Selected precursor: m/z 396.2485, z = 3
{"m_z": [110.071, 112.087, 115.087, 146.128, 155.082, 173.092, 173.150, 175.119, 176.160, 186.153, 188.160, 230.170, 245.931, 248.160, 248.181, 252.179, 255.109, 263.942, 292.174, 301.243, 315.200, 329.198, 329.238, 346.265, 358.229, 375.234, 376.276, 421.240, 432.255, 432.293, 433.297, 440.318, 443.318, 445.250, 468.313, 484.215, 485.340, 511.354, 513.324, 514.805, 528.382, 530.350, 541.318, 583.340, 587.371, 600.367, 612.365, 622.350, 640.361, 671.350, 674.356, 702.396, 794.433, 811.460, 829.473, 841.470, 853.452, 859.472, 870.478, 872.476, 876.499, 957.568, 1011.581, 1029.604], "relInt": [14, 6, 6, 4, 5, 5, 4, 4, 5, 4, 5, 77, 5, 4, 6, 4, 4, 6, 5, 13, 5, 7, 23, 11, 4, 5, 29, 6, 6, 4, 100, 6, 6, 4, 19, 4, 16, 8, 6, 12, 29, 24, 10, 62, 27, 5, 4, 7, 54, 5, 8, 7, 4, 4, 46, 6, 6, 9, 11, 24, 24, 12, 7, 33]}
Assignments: 376.28 is y1; 433.30 is y2; 530.35 is y3; 587.37 is y4; 702.40 is y5; 329.24 is b1; 485.34 is b2; 600.37 is b3; 329.20 is b4 2+; 811.46 is b6; 513.32 is y3-NH3; 841.47 is y6-NH3; 421.24 is y6-NH3 2+; 468.31 is b2-NH3; 583.34 is b3-NH3; 292.17 is b3-NH3 2+; 640.36 is b4-NH3; 794.43 is b6-NH3; 301.24 is a1; 155.08 is int GP; 112.09 is imm R-NH3; 230.17 is tag ion
Peptide call: (tmt)-VRDGPGK(tmt) (confidence 0.99)
Modified residues: a TMT 6/10/11-plex tag on the N-terminus and a TMT 6/10/11-plex tag on K7; Chemical formula: C46[13C]8H93N13[15N]2O14; Calculated monoisotopic mass: 1185.7236 Da; Bonds covered: 6 of 6; Source protein: Ubiquitin carboxyl-terminal hydrolase 5 (USP5, P45974); Position in protein: 794-800; Neutral mass: 1185.724 Da; Residues whose order the peaks leave open: none

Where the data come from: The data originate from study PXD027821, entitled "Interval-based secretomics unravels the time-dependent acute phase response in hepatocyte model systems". Sampled organism(s): Homo sapiens. Secretomes dried, processed by SP3, digested with trypsin/LysC, TMT-labelled, pooled, high-pH reversed-phase fractionated into 8 fractions; nanoLC C18 50 cm, DDA on Q Exactive Plus or Orbitrap Fusion Lumos. The sample: material: secretome (cell culture supernatant). Proteolysis was carried out with trypsin.